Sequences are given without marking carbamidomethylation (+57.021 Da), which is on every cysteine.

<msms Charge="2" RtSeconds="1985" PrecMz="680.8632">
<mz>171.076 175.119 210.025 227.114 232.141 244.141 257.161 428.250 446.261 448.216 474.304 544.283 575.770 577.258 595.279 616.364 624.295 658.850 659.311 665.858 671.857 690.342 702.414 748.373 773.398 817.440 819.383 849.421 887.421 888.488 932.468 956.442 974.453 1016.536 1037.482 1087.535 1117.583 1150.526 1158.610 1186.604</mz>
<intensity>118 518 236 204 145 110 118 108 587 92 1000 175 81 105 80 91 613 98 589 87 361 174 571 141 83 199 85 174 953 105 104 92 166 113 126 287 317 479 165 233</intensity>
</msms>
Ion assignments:
y1+: 175.119
y4+: 474.304
y6+: 702.414
y7+: 817.440
y9+: 1016.536
y10+: 1117.583
b2+: 244.141
b5+: 544.283
b6+: 659.311
b8+: 887.421
b9+: 974.453
b10+: 1087.535
b11+: 1186.604
y2-NH3+: 257.161
b2-NH3+: 227.114
b9-H2O+: 956.442
a11+: 1158.610
precursor-H2O++: 671.857
Leading candidate: SRTQADLDSLVR (secure)
Chemical formula: C55H97N19O21; Theoretical neutral mass: 1359.7106 Da; Backbone bonds with an ion: 8 of 11; Organism: Homo sapiens; Order not shown by the fragments: S1-R2, Q4-A5, L7-D8

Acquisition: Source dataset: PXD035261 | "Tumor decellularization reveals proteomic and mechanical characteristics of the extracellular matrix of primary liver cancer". The biological material was derived from Homo sapiens. The protein sample was treated with trypsin for digestion. Run on Orbitrap Fusion Lumos, fragmented with HCD.